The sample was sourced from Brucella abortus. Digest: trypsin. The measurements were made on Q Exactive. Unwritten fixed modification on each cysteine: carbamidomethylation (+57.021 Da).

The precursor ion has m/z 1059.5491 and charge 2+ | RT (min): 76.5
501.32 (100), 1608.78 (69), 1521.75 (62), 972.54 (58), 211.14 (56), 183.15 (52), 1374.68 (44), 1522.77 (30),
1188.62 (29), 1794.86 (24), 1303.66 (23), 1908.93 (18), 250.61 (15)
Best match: LPIWSFADTN(+0.98)GSLVDGLGVR 90%
Formula: C96H148N24O30; Calculated mass: 2117.0793 Da; Share of listed intensity explained: 89%; Backbone bonds with an ion: 9 of 19; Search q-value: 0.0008; Taxon: Brucella abortus; Precursor neutral mass: 2117.084 Da
Interpreted peaks: 183.15 is a2, 211.14 is b2, 501.32 is y5, 972.54 is y10, 1188.62 is y12, 1303.66 is y13, 1374.68 is y14, 1521.75 is y15, 1608.78 is y16, 1794.86 is y17